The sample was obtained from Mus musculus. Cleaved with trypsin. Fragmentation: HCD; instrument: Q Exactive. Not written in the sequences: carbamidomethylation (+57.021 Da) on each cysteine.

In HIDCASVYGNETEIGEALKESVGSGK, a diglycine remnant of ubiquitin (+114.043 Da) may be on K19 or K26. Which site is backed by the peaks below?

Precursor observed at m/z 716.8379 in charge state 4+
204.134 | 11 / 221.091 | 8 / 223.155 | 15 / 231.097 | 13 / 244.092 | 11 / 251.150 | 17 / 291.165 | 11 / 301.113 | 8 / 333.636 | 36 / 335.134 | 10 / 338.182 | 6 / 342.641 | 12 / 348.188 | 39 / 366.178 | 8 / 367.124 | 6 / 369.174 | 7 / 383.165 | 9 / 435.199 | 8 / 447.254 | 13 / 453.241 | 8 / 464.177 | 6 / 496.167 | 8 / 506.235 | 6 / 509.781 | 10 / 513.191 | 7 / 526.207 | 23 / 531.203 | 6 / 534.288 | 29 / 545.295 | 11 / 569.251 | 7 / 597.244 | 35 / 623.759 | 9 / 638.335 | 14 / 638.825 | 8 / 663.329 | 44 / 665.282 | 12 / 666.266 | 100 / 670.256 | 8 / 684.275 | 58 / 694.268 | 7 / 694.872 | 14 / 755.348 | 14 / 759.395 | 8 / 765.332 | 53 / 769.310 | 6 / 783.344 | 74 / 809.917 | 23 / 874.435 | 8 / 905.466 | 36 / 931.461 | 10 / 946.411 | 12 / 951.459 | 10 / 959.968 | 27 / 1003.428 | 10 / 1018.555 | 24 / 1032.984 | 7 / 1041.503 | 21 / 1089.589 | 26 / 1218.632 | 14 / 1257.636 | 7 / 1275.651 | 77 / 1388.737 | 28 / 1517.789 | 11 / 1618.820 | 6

y4 at 348.188, y6 at 534.288 and y7 at 663.329 can be explained by K19 but not by K26. The peptide is HIDCASVYGNETEIGEALK(gg)ESVGSGK; the site is K19.

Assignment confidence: 0.99
Ion assignments: y2 = 204.134, internal-YG = 221.091, a2 = 223.155, internal-ET = 231.097, internal-NE = 244.092, b2 = 251.150, y3 = 291.165, internal-GNE = 301.113, b6-18^2+ = 333.636, internal-YGN = 335.134, a3 = 338.182, b6^2+ = 342.641, y4 = 348.188, b3 = 366.178, y5 = 447.254, y8^2+ = 453.241, internal-YGNE = 464.177, y9^2+ = 509.781, b4 = 526.207, y6 = 534.288, y10^2+ = 545.295, a5 = 569.251, b5 = 597.244, b11^2+ = 623.759, y12^2+ = 638.335, y7 = 663.329, b12-18^2+ = 665.282, b6-18 = 666.266, b6 = 684.275, y13^2+ = 694.872, a7 = 755.348, y14^2+ = 759.395, b7-18 = 765.332, b7 = 783.344, y15^2+ = 809.917, y16^2+ = 874.435, y8 = 905.466, y17^2+ = 931.461, b8 = 946.411, y18-17^2+ = 951.459, y18^2+ = 959.968, b9 = 1003.428, y9 = 1018.555, y19-17^2+ = 1032.984, y19^2+ = 1041.503, y10 = 1089.589, y11 = 1218.632, y12-18 = 1257.636, y12 = 1275.651, y13 = 1388.737, y14 = 1517.789, y15 = 1618.820